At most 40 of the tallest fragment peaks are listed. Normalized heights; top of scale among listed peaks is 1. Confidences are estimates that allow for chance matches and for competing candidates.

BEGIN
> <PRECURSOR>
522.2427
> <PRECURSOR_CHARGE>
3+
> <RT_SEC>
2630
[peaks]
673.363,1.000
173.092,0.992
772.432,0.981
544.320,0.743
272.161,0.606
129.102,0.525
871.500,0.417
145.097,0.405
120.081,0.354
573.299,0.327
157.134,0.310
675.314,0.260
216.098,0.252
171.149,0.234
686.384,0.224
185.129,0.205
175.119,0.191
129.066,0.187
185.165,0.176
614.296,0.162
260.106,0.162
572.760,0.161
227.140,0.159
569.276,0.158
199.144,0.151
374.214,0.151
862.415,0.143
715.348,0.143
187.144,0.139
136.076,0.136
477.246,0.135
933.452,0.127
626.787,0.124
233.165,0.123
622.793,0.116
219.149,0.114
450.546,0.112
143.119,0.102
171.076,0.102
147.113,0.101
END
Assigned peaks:
ion	m/z
y_1 +R	175.119
y_4 +STN	477.246
y_5 +H	614.296
y_6 +T	715.348
y_7 +F	862.415
y_8 +A	933.452
y_10^2 +GF	569.276
y_11^2 +D	626.787
y_12^2 +P	675.314
y_12^3	450.546
b_2 +TN	216.098
imm F	120.081
Candidate: TNPDGFAFTHSTNR (prob. 99%)
Mods: none; Chemical formula: C67H97N21O23; Calculated mass: 1563.7066 Da; Precursor error: -0.2 ppm; Matched intensity: 19%; Backbone bonds with an ion: 9 of 13; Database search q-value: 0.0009; Protein: Carboxypeptidase A1 (CPA1, P15085); Protein positions: 221-234; Taxon: Homo sapiens; Measured neutral mass: 1563.706 Da; Termini: one end was not made by the enzyme

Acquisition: Proteolysis was carried out with trypsin.